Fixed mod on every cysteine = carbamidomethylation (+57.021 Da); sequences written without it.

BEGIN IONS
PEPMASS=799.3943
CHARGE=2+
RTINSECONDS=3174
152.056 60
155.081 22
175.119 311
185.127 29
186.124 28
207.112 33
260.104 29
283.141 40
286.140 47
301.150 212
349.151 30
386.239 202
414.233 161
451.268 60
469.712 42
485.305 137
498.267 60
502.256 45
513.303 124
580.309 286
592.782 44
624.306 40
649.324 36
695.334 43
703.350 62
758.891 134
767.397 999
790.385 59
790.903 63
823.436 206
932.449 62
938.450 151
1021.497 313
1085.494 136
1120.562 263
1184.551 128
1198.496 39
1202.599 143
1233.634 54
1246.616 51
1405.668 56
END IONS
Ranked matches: {"KGDIVM[Oxidation]DKDEYIR": 0.99}
Elemental formula: C68H112N18O24S; Calculated monoisotopic mass: 1596.7818 Da; Error: -4.8 ppm
Peak labels: y1 at 175.119, b2 at 186.124, b3-H2O at 283.141, internal GDI at 286.140, b3 at 301.150, a4 at 386.239, b4 at 414.233, y3 at 451.268, a5 at 485.305, b5 at 513.303, y4 at 580.309, y9(2+) at 592.782, y10(2+) at 649.324, y5 at 695.334, precursor-CH4SO(2+) at 767.397, precursor-H2O(2+) at 790.385, y6 at 823.436, y7 at 938.450, y8-CH4SO at 1021.497, y8 at 1085.494, y9-CH4SO at 1120.562, y9 at 1184.551, b12-H2O at 1405.668

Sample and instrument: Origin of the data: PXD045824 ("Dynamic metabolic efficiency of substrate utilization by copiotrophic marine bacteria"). Organisms in this study: Alteromonas macleodii and Ruegeria pomeroyi DSS-3. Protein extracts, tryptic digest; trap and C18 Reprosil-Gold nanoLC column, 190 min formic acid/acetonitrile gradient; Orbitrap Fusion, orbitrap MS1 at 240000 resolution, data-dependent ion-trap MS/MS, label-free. The sample: strain: DSS-3; material: cells; medium: acetate. Proteins were digested with trypsin. Note that the instrument was Orbitrap Fusion.